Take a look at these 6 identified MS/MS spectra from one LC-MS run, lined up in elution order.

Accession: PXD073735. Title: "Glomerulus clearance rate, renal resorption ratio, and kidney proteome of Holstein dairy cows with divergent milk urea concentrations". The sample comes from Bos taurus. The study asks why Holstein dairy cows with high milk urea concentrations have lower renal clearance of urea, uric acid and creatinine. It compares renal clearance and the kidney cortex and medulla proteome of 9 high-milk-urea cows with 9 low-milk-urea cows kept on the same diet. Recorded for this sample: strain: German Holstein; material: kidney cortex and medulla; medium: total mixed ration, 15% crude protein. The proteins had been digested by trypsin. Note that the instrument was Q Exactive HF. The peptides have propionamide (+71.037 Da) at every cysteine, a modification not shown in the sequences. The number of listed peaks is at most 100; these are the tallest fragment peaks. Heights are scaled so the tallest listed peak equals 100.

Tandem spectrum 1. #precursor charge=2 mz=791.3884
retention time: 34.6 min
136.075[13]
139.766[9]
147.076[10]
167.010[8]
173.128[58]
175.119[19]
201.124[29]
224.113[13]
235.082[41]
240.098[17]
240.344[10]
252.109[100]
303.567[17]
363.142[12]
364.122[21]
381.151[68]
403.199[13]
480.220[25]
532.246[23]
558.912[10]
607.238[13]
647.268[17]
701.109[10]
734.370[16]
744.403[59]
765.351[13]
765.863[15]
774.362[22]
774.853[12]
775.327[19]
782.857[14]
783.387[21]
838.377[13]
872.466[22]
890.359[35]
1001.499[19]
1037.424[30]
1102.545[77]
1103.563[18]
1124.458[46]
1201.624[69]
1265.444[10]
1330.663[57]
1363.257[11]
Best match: NHEVTEQPMVLER
Est. probability: 0.99
Precursor mass error: +0.4 ppm
Bond coverage: 8 of 12
Species: Bos taurus
Fragment assignments: 252.109: b2+; 1102.545: y9+; 1201.624: y10+; 381.151: b3+; 744.403: y6+; 1330.663: y11+; 235.082: b2-NH3+; 480.220: b4+; 872.466: y7+; 364.122: b3-NH3+; 175.119: y1+; 1001.499: y8+; 734.370: y12++; 224.113: a2+; 838.377: b7+; 363.142: b3-H2O+
Likely interfering peptide: SIEQSFDQDEGGNR (2+, m/z 791.34): 201.124: b2+; 532.246: y5+; 775.327: y7+; 890.359: y8+; 1037.424: y9+; 1124.458: y10+

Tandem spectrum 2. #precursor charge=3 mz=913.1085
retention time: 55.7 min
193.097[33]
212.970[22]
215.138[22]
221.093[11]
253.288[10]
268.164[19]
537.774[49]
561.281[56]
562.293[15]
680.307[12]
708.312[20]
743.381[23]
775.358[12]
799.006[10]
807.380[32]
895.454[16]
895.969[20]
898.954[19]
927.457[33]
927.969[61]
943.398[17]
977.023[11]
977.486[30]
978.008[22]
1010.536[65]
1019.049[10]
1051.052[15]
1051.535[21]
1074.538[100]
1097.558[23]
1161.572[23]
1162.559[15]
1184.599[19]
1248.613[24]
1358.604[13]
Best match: TITSQWKEEDASLSSPAVVM(ox)PTMGR
Est. probability: 0.90
Precursor mass error: -2.3 ppm
Bond coverage: 8 of 24
Species: Bos taurus
Fragment assignments: 1074.538: y10+; 1010.536: y10-CH4SO+; 561.281: y5+; 537.774: y10++; 807.380: y7+; 977.486: y9+; 1248.613: y12+; 1161.572: y11+; 743.381: y7-CH4SO+; 215.138: b2+; 708.312: y6+; 268.164: internal PAV; 1184.599: y12-CH4SO+; 1358.604: b12-H2O+; 680.307: b12-NH3++

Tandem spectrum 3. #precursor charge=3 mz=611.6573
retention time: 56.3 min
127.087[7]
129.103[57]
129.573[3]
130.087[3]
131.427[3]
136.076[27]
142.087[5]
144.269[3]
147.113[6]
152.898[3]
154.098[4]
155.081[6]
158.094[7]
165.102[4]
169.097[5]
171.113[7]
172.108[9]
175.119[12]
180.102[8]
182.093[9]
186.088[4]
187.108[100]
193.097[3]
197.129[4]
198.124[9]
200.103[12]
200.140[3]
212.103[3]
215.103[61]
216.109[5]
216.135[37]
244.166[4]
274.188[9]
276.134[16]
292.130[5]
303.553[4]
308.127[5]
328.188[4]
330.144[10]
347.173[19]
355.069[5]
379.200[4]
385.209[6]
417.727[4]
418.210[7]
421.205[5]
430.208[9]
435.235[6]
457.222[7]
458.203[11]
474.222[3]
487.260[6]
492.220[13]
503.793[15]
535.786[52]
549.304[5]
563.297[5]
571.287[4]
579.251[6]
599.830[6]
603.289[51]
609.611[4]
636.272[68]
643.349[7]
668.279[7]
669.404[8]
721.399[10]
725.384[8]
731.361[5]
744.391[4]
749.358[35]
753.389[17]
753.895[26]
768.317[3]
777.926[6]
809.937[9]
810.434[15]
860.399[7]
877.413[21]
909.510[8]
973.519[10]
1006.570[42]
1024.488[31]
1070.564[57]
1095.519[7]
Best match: DVLGYSKPPEALQLM(ox)R
Est. probability: 0.99
Precursor mass error: -0.1 ppm
Bond coverage: 10 of 15
Species: Bos taurus
Fragment assignments: 187.108: a2+; 215.103: b2+; 1070.564: y9+; 535.786: y9++; 1006.570: y9-CH4SO+; 136.076: imm Y; 753.895: y13++ M+1; 753.389: y13++; 810.434: y14++ M+1; 175.119: y1+; 973.519: y8+; 809.937: y14++; 909.510: y8-CH4SO+; 418.210: y3-NH3+; 643.349: y11++; 158.094: y1-NH3+; 487.260: y8++; 599.830: y10++; 435.235: y3+; 385.209: b4+; 563.297: y4+; 421.205: internal LGYS; 328.188: b3+; 379.200: internal YSK; 744.391: y13-H2O++

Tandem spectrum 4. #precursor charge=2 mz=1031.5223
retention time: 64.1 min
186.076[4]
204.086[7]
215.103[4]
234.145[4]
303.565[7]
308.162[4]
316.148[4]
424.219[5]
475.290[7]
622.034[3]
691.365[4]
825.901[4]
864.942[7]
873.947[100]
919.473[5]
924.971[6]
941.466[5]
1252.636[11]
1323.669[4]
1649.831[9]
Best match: DVTPPQTAGYIEVTDLQSK
Est. probability: 0.99
Precursor mass error: +1.7 ppm
Bond coverage: 9 of 18
Species: Bos taurus
Fragment assignments: 873.947: y16++; 1252.636: y11+; 1649.831: y15+; 864.942: y16-H2O++; 475.290: y4+; 919.473: y8+; 424.219: internal TPPQ; 215.103: b2+; 1323.669: y12+; 234.145: y2+; 316.148: b3+; 691.365: y6+

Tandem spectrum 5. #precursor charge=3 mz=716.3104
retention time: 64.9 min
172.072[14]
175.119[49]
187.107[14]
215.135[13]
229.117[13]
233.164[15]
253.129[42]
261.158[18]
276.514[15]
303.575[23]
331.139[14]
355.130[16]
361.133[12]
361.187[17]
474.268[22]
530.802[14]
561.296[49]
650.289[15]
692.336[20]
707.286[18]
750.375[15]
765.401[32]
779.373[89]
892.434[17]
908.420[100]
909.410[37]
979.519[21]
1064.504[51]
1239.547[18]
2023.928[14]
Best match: NGSYDIGMACGVESMSLADR
Est. probability: 0.99
Precursor mass error: -1.7 ppm
Bond coverage: 11 of 19
Species: Bos taurus
Fragment assignments: 908.420: y8+; 779.373: y7+; 1064.504: y10+; 561.296: y5+; 175.119: y1+; 474.268: y4+; 692.336: y6+; 707.286: b7+; 361.187: y3+; 650.289: b6+; 172.072: b2+; 229.117: internal DI

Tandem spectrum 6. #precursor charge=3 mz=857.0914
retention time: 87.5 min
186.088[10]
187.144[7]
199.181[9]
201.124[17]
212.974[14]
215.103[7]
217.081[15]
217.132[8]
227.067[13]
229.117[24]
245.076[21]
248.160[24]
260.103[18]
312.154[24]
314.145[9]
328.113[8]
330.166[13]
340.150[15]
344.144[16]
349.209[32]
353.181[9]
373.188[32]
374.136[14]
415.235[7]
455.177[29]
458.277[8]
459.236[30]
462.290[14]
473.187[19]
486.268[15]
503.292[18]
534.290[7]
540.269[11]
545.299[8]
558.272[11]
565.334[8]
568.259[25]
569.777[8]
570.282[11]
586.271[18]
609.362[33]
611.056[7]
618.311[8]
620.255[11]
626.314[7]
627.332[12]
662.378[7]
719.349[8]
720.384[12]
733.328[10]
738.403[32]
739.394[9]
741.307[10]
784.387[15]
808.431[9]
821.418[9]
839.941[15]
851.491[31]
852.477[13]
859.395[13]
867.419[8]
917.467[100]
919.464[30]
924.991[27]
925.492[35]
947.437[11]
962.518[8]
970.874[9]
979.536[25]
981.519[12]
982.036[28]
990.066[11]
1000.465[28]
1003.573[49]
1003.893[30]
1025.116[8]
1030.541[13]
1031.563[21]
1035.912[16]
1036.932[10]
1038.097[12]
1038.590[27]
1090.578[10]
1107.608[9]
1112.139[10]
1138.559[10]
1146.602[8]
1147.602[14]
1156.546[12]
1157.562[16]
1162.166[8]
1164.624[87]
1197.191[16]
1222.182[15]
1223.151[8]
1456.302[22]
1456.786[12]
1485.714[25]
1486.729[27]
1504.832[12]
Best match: EDIDLFDVEDTIGQQLEFLTTK
Est. probability: 0.99
Precursor mass error: +1.6 ppm
Bond coverage: 14 of 21
Species: Bos taurus
Fragment assignments: 1164.624: y10+; 609.362: y5+; 738.403: y6+; 349.209: y3+; 851.491: y7+; 455.177: b4-H2O+; 568.259: b5-H2O+; 979.536: y8+; 248.160: y2+; 245.076: b2+; 473.187: b4+; 586.271: b5+; 344.144: internal DID; 340.150: b3-H2O+; 217.081: a2+; 1147.602: y10-NH3+; 462.290: y4+; 227.067: b2-H2O+; 330.166: a3+; 720.384: y6-H2O+; 947.437: b8+; 733.328: b6+; 1090.578: y9-NH3+; 314.145: internal GQQ; 1107.608: y9+; 1146.602: y10-H2O+; 962.518: y8-NH3+; 545.299: y9-H2O++